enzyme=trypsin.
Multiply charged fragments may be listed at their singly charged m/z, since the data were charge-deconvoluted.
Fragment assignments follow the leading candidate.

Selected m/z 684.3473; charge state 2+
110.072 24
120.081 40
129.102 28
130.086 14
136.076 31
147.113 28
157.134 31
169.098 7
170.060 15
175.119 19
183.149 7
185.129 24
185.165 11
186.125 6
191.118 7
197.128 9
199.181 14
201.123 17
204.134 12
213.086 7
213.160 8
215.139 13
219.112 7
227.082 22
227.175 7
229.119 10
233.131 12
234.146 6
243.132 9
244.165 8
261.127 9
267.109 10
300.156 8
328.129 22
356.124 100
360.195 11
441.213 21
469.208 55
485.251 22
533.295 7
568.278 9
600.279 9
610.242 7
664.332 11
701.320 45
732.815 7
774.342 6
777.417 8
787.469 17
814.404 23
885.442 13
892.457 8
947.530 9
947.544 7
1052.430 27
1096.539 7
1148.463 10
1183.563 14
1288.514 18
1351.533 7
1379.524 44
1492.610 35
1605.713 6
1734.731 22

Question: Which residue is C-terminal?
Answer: K, that is, lysine.

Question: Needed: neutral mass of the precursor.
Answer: 1366.680 Da = 2 × (m/z − 1.00728).

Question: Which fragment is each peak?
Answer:
147.11	y1 +K
204.13	y2 +G
533.30	y5 +SEI
664.33	y6 +M
777.42	y7 +L
892.46	y8 +D
1096.54	y10 +GF
1183.56	y11 +S
185.13	b2 +LA
129.10	y1-H2O
130.09	y1-NH3
186.13	y2-H2O
157.13	a2
244.17	a3
120.08	Imm-F

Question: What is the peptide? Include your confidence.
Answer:
1. LASGFDLMSEIGK (0.99)

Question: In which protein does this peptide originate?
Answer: SFRICE_004479 (SFRICE_004479, A0A2H1VAC5, Spodoptera frugiperda), residues 299 to 311 (not unique: other genes encoding it, 1).

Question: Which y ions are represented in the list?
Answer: y1, y2, y5, y6, y7, y8, y10 and y11.

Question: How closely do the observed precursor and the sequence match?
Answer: Computed m/z 684.3474, giving -0.2 ppm error.

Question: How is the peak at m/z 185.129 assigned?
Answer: Peak at m/z 185.129, assigned b2: the first 2 residues (LA), charge 1+.